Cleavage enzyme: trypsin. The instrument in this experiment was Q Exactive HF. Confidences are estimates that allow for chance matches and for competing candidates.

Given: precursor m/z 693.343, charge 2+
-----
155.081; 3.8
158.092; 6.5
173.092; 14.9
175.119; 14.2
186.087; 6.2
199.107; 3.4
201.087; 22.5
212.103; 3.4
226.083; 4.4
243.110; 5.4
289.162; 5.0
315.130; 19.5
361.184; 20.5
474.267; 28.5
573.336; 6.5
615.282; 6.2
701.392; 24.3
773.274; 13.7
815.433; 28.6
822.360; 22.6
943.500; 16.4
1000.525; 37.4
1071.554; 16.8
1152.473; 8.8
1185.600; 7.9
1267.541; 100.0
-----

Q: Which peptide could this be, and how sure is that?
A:
1. AENAGQNGAVIGER (99%)

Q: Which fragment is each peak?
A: 175.119 is y1 +R | 361.184 is y3 +GE | 474.267 is y4 +I | 573.336 is y5 +V | 701.392 is y7 +GA | 815.433 is y8 +N | 943.500 is y9 +Q | 1000.525 is y10 +G | 1071.554 is y11 +A | 1185.600 is y12 +N | 201.087 is b2 +AE | 315.130 is b3 +N | 158.092 is y1-NH3 | 173.092 is a2 | 186.087 is NA internal | 243.110 is QN internal